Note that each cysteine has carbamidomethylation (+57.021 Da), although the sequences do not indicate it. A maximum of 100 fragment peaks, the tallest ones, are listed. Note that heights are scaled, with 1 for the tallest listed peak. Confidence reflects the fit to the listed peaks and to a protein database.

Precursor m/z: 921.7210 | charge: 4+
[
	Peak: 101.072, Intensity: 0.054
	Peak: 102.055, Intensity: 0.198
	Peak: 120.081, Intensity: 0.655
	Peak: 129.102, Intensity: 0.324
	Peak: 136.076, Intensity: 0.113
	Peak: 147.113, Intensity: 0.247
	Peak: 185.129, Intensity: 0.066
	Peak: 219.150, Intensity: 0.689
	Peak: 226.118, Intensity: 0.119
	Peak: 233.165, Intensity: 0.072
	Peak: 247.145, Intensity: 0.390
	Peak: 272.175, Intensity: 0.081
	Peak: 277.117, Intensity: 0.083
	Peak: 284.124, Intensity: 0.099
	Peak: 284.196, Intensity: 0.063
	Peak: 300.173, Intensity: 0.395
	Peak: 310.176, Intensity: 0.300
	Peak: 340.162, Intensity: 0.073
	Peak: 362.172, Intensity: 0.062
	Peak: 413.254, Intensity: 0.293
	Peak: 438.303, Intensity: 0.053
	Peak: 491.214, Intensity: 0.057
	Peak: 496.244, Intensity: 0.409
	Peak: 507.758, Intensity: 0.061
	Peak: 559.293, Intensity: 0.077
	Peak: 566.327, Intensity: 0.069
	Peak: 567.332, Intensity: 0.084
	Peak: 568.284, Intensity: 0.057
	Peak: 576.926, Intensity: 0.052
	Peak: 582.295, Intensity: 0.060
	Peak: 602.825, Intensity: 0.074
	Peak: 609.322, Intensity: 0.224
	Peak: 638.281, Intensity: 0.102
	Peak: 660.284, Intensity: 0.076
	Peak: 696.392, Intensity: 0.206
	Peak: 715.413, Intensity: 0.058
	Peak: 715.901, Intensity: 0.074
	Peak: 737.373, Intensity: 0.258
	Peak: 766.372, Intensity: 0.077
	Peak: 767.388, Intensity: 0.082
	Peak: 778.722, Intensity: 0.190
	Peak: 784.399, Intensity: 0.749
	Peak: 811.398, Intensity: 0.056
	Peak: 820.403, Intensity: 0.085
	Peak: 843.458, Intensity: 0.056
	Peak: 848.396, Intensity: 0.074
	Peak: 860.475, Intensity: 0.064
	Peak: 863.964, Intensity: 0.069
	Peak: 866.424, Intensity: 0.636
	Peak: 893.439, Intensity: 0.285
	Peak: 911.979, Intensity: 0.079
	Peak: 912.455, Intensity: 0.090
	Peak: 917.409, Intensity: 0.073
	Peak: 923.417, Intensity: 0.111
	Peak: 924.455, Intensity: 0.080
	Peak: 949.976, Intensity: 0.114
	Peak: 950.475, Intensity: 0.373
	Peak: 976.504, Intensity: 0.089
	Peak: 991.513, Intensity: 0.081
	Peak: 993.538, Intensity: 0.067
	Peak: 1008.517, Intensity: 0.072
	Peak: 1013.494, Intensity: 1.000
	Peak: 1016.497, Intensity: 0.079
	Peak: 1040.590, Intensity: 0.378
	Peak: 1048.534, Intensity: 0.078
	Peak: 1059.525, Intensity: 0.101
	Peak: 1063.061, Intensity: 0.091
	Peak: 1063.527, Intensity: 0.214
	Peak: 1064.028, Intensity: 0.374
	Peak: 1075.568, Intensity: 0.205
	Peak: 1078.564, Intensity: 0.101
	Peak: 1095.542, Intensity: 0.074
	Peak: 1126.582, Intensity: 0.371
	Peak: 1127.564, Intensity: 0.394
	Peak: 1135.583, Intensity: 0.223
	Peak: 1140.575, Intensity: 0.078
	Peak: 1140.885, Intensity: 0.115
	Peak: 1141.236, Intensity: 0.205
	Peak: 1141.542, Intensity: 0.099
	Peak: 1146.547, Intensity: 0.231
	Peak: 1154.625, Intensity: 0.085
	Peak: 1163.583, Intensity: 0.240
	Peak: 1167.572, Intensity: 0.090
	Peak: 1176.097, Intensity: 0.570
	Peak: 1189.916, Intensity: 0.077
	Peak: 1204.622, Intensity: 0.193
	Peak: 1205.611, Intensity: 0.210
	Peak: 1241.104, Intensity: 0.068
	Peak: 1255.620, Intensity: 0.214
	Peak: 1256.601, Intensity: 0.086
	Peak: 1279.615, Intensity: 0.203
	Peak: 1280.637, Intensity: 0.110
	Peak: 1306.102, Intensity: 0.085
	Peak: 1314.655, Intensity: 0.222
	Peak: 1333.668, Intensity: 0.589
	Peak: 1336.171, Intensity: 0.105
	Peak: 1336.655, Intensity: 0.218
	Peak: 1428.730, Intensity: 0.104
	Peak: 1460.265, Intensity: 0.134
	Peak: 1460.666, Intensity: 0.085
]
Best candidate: VFDEFKPLVEEPQNLIKQNCELFEQLGEYK
Est. probability: 99%
Formula: C168H255N39O52S
Cleavages seen: 21 of 29
Protein: Albumin (ALB, P02768)
Position in protein: 397-426
Species: Homo sapiens
Observed mass: 3682.855 Da
Interpreted peaks:
mz,ion
147.113,y1
310.176,y2
496.244,y4
609.322,y5
737.373,y6
866.424,y7
1013.494,y8
1126.582,y9
1255.620,y10
949.976,y15^2
1063.527,y17^2
1127.564,y18^2
1176.097,y19^2
784.399,y19^3
1146.547,y28^3
247.145,b2
362.172,b3
491.214,b4
638.281,b5
766.372,b6
976.504,b8
1075.568,b9
1204.622,b10
602.825,b10^2
1333.668,b11
893.439,b15^2
1279.615,b21^2
1336.171,b22^2
129.102,y1-18
1167.572,y19-17^2
219.150,a2
226.118,int(PQ)
277.117,int(EF)
340.162,int(PQN)
566.327,int(PQNLI)
101.072,Q immonium
102.055,E immonium
120.081,F immonium
136.076,Y immonium
1064.028,y17^2 M+1

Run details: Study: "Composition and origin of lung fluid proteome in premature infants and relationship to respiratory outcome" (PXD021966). organism=Homo sapiens. Recorded for this sample: material: tracheal aspirate; clinical group: intubated premature infant with lung injury. Peptides were generated by digestion with trypsin. The peptide ions were fragmented by HCD; the mass spectrometer was Q Exactive.